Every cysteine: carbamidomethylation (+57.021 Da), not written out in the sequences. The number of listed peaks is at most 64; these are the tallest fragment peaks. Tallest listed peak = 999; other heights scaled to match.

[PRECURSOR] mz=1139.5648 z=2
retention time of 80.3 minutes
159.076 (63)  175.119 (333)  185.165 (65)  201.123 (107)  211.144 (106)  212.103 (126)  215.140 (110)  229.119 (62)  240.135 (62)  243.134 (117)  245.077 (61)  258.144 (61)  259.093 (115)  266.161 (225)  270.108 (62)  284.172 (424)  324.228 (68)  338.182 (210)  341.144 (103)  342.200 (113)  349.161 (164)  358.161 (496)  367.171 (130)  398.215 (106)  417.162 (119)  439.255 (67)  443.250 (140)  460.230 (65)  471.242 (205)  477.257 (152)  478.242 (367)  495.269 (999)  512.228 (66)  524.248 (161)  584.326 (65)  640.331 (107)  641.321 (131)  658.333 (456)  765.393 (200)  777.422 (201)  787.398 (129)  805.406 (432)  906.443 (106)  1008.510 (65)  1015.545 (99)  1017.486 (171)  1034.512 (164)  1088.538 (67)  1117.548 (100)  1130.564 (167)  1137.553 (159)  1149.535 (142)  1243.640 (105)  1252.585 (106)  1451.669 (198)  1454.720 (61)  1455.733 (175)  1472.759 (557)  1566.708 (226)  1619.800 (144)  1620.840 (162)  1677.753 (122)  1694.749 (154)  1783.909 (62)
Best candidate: LEDLLQDAQDEKDQLGEYR (99%)
Modifications: none; Molecular formula: C96H152N26O38; Calculated monoisotopic mass: 2277.0761 Da; Precursor error: +17.1 ppm; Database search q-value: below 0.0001; Order taken from the database: L1-E2, A8-Q9, K12-D13, Q14-L15
What each peak is: b3 (358.161), y1 (175.119), y13 (1566.708), y2 (338.182), b4 (471.242), y6 (765.393), y12 (1451.669), y4 (524.248), y9 (1137.553), y14 (1694.749), a4 (443.250), y14-NH3 (1677.753), b2 (243.134), int. DLL (342.200), a2 (215.140), y10 (1252.585), b16++ (906.443), b5 (584.326), y8 (1008.510)

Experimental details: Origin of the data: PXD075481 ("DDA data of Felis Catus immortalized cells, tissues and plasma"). The biological material was derived from Felis catus. Recorded for this sample: material: brain tissue; health: healthy. The peptides result from digestion with trypsin. MS instrument: Q Exactive HF | fragmentation: HCD.